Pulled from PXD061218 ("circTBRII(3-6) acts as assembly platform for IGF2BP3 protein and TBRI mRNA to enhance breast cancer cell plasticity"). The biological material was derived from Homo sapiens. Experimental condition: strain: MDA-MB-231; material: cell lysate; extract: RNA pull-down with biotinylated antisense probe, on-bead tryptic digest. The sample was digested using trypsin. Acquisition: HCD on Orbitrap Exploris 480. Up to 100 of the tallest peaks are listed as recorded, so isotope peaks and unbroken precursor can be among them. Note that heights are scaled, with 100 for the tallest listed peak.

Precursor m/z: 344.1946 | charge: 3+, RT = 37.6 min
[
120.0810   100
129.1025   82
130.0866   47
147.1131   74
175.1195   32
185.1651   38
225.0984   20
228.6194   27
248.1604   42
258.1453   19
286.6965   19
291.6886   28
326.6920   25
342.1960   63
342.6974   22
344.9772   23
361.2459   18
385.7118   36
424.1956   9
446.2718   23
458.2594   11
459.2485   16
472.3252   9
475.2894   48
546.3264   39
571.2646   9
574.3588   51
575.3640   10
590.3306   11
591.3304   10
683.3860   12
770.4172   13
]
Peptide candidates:
#1 IFSHAQVTK [99%]
Mass error: +1.2 ppm
Intensity explained: 64%
Bonds covered: 7 of 8
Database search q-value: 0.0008
Protein's organism: Homo sapiens
Specificity: one end was not made by the enzyme
Fragment matches: 147.1131 [y1]; 248.1604 [y2]; 475.2894 [y4]; 546.3264 [y5]; 683.3860 [y6]; 342.1960 [y6++]; 770.4172 [y7]; 385.7118 [y7++]; 459.2485 [y8++]; 129.1025 [y1-H2O]; 130.0866 [y1-NH3]; 458.2594 [y4-NH3]; 225.0984 [internal-SH]; 424.1956 [internal-SHAQ]; 120.0810 [immonium F]; 342.6974 [y6++ isotope]